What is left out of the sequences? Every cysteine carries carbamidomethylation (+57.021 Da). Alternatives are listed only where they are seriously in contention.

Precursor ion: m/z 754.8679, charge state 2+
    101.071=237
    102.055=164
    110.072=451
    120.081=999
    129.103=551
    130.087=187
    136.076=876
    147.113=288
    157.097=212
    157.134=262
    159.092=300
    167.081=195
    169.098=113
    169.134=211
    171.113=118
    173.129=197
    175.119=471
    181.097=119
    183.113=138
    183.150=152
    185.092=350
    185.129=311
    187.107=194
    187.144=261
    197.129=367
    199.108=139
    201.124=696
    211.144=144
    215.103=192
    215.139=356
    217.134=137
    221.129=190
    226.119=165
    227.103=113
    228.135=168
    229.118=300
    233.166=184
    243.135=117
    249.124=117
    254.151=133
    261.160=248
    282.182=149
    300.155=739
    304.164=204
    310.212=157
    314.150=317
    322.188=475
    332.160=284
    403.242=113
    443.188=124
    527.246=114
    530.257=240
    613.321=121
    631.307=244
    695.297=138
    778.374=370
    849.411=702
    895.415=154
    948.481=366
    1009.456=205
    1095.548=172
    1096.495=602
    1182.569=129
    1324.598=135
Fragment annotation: 120.081 is Imm-F | 300.155 is b3+ | 1096.495 is y9+ | 322.188 is y2+ | 175.119 is y1+ | 185.129 is b2+ | 157.134 is a2+ | 1009.456 is y8+ | 102.055 is Imm-E | 895.415 is y7+ | 695.297 is y5+ | 1324.598 is y11+
Ranking:
- IADISNSLEEDFR - 99%
Mods: none; Calculated mass: 1507.7155 Da; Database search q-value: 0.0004; Protein: Importin subunit beta-1 (KAP95, Q06142); Position in protein: 663-675; Species: Saccharomyces cerevisiae; Neutral mass: 1507.721 Da; Cleavage: one end was not made by the enzyme

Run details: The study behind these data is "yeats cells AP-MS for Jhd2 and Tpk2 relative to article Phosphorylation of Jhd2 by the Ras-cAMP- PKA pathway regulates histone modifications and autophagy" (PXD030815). Species of origin: Saccharomyces cerevisiae. The study asks how glucose availability, via the Ras-cAMP-PKA pathway, regulates histone H3K4 trimethylation through phosphorylation of the demethylase Jhd2 by the PKA subunit Tpk2. Affinity purification-mass spectrometry of tagged Jhd2 and Tpk2 from yeast was used to find interacting proteins and to map Jhd2 phosphorylation sites (S321, S340). The sample: material: affinity-purified protein complexes from cell lysate; medium: YPD rich medium; time: grown to OD600 1.0; extract: anti-FLAG or IgG bead affinity purification, on-bead trypsin digest. Proteins were digested with trypsin. The spectra come from Q Exactive HF, and fragmentation was by HCD.